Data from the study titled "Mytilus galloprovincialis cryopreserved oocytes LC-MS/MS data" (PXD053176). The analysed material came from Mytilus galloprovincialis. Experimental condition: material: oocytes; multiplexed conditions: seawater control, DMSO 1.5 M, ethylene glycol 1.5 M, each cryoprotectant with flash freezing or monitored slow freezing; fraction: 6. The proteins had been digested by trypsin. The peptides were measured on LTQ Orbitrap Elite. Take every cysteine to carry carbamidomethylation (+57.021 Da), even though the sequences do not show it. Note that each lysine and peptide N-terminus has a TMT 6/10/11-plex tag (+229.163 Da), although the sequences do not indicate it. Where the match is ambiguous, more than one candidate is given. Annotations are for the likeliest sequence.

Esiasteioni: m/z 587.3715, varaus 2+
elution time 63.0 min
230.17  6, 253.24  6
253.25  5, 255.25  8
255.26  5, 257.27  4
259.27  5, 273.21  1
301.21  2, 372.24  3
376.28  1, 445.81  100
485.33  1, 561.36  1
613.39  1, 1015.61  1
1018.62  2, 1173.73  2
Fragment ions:
ion	m/z
y1 +K	376.28
y3 +NA	561.36
b1 +A	301.21
b2 +A	372.24
b3 +I	485.33
b4 +Q	613.39
a1	273.21
precursor	1173.73
tag ion	230.17
Call: AAIQNAK (90%)
Modified residues: only the fixed ones; Formula: C46[13C]8H94N12[15N]2O14; Theoretical neutral mass: 1172.7283 Da; Mass error: +0.1 ppm; Explained intensity: 12%; Neutral mass: 1172.728 Da